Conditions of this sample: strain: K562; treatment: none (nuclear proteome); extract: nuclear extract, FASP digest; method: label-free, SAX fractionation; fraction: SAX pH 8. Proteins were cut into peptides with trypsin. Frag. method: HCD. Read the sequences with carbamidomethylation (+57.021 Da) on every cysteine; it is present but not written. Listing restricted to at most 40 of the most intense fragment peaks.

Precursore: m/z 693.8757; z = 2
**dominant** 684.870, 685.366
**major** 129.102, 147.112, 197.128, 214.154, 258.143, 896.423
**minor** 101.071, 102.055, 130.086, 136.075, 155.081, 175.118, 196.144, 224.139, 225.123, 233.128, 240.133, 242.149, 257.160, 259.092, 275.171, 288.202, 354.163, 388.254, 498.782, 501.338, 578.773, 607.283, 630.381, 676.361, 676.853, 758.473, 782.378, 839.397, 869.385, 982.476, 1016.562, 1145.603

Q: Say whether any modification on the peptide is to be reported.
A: None to report.

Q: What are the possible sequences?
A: QLEEEKEILQK, 99%

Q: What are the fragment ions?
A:
101.071 → a1
102.055 → immonium E
129.102 → y1-H2O
130.086 → y1-NH3
147.112 → y1
214.154 → a2
224.139 → b2-H2O
225.123 → b2-NH3
242.149 → b2
257.160 → y2-H2O
258.143 → y2-NH3
259.092 → internal EE
275.171 → y2
354.163 → b3-NH3
388.254 → y3
501.338 → y4
630.381 → y5
684.870 → precursor-H2O++
685.366 → precursor-NH3++
758.473 → y6
869.385 → b7-NH3
982.476 → b8-NH3
1016.562 → y8
1145.603 → y9